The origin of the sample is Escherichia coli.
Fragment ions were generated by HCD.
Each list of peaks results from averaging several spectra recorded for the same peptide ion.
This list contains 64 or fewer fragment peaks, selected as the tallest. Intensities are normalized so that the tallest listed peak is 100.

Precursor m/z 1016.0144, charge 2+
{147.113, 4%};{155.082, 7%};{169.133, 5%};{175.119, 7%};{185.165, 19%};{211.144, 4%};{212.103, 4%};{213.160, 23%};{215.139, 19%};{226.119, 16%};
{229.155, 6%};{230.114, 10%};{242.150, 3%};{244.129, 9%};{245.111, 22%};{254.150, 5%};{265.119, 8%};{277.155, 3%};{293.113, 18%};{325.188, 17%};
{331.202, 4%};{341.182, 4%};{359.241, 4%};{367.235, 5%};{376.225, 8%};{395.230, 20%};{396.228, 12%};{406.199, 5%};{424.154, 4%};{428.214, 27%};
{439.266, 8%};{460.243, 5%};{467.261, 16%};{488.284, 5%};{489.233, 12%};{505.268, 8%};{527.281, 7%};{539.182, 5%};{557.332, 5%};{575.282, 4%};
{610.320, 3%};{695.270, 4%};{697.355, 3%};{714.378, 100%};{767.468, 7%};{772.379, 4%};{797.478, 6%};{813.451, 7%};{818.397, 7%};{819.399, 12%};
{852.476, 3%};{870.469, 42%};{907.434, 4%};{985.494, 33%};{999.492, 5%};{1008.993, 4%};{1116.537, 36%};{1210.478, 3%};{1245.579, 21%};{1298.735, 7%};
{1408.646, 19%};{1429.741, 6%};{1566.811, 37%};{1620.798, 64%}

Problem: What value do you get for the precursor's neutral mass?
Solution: 2030.014 Da, obtained as 2 × (m/z − 1.00728).

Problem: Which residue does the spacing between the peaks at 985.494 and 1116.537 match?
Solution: It works out to 131.043, which fits methionine (M) (residue mass 131.040).

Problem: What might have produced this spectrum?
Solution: QPGKVLYEMDGVPEELAR
Match probability: 0.98

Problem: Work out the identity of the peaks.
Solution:
y6	714.38
y14	1620.80
y8	870.47
y10	1116.54
y9	985.49
int VL	213.16
y11	1245.58
int VL-CO	185.17
y12	1408.65
int YE	293.11
b2	226.12
int VLYE	505.27
int VLY	376.23
int YE-CO	265.12
y1	175.12
y7	813.45
int PG	155.08
int GVP	254.15
y4	488.28
int LYE	406.20
int YEMD	539.18
y3	359.24
int YEM	424.15
b14 2+	772.38
int LY	277.16
y6-NH3	697.36

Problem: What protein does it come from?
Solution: Large ribosomal subunit protein uL16 (rplP, P0ADY7), residues 97 to 114.

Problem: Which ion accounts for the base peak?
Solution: At m/z 714.378 the ion is y6, which denotes the last 6 residues (PEELAR), charge 1+.

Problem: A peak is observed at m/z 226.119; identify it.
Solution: Peak at m/z 226.119, assigned b2: the first 2 residues (QP), charge 1+.

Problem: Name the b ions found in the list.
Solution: b2 and b14.